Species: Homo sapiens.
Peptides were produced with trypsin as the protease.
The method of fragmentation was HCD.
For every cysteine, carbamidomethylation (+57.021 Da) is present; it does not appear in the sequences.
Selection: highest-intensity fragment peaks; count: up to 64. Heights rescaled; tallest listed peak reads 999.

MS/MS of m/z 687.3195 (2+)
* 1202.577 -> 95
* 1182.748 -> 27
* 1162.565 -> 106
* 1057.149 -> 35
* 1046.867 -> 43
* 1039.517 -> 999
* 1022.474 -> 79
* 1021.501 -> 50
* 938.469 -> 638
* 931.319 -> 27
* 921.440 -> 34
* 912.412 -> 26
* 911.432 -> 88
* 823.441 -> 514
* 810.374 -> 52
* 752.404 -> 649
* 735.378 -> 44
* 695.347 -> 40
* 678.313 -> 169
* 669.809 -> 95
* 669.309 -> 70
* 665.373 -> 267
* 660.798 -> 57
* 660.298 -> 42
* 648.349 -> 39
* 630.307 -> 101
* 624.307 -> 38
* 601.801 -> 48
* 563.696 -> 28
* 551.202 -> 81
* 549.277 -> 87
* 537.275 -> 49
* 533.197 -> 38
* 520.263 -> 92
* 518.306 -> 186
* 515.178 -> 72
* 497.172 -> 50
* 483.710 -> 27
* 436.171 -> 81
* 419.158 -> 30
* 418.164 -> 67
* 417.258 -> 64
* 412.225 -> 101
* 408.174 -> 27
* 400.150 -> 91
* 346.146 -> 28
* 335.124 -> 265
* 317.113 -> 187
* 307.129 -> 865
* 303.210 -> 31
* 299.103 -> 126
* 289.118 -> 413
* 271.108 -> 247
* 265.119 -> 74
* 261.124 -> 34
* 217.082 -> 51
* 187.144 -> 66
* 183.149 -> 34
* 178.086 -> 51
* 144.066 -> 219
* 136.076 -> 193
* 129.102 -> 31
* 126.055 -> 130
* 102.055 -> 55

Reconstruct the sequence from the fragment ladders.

In neutral form, the 2+ precursor at m/z 687.3195 has a mass of 1372.624 Da.

y ladder, starting at 19.018 for water plus a proton, read from the C-terminus:
y2 303.210: +284.192 = possibly K + R
y3 417.258: +114.048 = N
y4 518.306: +101.048 = T
y5 665.373: +147.067 = F
y6 752.404: +87.031 = S
y7 823.441: +71.037 = A
y8 938.469: +115.028 = D
y9 1039.517: +101.048 = T
y10 1202.577: +163.060 = Y
Last y -> MH+ (whole peptide): 171.05 = possibly G + N

Beginning at a proton (1.007), read the b ions from the N-terminus:
b? 335.124: +334.117 = a stretch of undetermined residues
b? 436.171: +101.047 = T
b? 551.202: +115.031 = D

These singly charged ions give only part of the sequence: {171.05}YTDASFTN{284.192}.

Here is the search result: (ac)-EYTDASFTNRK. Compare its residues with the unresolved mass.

(ac)-E accounts for the 171.05 gap (calc. 171.053).
RK accounts for the 284.192 gap (calc. 284.196).
Calculated mass 1372.626 Da; observed 1372.624 Da.

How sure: 99%
Marked peaks: y2 = 303.210; y3 = 417.258; y4 = 518.306; y5 = 665.373; y6 = 752.404; y7 = 823.441; y7 2+ = 412.225; y8 = 938.469; y9 = 1039.517; y9 2+ = 520.263; y10 = 1202.577; y10 2+ = 601.801; b2 = 335.124; b3 = 436.171; b4 = 551.202; y1-H2O = 129.102; y5-NH3 = 648.349; y6-NH3 = 735.378; y8-NH3 = 921.440; y9-H2O = 1021.501; b2-H2O = 317.113; b3-H2O = 418.164; a1 = 144.066; a2 = 307.129; a3 = 408.174; precursor-H2O 2+ = 678.313; int(TD) = 217.082; int(YT) = 265.119; imm. E = 102.055; imm. Y = 136.076